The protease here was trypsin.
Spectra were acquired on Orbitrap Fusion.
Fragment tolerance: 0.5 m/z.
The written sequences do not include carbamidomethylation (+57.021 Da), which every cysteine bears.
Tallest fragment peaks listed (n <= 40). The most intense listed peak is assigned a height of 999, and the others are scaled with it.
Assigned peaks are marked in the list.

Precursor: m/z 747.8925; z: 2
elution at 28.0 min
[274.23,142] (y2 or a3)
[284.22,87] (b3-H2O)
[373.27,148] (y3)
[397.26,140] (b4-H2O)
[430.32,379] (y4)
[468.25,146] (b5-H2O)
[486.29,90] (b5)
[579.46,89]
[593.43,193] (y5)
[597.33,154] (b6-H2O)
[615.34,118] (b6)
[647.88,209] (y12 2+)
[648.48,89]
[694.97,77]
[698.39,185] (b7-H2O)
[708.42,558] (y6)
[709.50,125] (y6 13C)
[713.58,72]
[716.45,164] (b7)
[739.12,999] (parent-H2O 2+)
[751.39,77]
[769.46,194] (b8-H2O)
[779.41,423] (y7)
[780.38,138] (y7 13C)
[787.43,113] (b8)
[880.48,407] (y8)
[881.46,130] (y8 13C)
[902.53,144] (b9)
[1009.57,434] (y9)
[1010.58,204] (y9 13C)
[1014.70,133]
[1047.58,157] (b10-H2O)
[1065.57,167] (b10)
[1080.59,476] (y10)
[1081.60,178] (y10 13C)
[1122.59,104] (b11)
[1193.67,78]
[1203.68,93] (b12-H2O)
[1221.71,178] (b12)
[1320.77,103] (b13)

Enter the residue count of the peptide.
The peptide has 14 residues.

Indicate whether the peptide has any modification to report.
None to report.

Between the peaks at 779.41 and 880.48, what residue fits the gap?
Here the gap is 101.07, a match for threonine (T) with its residue mass of 101.05.

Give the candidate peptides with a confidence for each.
SLTIAETADYGVVR
P(correct): 99%